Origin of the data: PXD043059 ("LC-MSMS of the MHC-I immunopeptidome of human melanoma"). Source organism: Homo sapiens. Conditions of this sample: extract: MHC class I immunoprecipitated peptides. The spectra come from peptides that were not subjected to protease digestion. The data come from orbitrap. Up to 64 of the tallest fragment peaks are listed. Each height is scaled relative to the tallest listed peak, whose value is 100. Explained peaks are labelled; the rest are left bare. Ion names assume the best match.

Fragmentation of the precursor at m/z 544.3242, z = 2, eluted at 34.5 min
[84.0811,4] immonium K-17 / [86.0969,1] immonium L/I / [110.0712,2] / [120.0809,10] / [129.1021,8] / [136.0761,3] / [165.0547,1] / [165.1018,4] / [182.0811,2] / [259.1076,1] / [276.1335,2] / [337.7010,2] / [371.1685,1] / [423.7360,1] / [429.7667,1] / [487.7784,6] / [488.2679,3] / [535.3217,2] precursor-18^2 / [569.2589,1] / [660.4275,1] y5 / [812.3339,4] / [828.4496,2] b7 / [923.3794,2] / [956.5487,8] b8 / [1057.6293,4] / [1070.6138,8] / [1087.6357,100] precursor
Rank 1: SPSRMIRKL
Estimated confidence: good
Other contenders: -
Modified residues: none; Chemical formula: C46H86N16O12S; Error: +0.6 ppm; Bond coverage: 3 of 8; Taxon: Homo sapiens; Neutral mass: 1086.634 Da